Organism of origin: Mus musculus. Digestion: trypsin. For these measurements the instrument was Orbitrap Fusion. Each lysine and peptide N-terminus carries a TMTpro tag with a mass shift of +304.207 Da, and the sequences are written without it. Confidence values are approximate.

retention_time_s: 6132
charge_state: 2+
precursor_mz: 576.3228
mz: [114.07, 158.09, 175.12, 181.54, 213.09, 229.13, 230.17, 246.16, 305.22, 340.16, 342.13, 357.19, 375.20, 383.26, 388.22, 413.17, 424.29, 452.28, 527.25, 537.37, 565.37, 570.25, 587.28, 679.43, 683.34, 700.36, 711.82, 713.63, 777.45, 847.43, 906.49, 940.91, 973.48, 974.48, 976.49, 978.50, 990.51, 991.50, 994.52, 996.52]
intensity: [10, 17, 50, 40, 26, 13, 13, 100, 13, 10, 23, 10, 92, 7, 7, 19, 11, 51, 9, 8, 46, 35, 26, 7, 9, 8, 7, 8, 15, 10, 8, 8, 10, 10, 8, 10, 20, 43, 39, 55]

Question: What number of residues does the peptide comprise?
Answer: 7 residues.

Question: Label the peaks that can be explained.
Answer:
  175.12 y1 +R
  246.16 y2 +A
  375.20 y3 +E
  587.28 y5 +PD
  700.36 y6 +L
  452.28 b1 +F
  565.37 b2 +L
  777.45 b4 +PD
  906.49 b5 +E
  158.09 y1-NH3
  229.13 y2-NH3
  357.19 y3-H2O
  570.25 y5-NH3
  683.34 y6-NH3
  424.29 a1
  537.37 a2
  213.09 int(PD)
  342.13 int(PDE)
  413.17 int(PDEA)
  305.22 cleaved tag

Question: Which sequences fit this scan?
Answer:
- FLPDEAR	0.98

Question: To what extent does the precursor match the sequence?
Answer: The theoretical m/z is 576.3226, which gives an error of +0.3 ppm.

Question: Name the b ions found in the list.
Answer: b1, b2, b4 and b5.

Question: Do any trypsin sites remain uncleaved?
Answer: No, none.

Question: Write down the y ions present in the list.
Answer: y1, y2, y3, y5 and y6.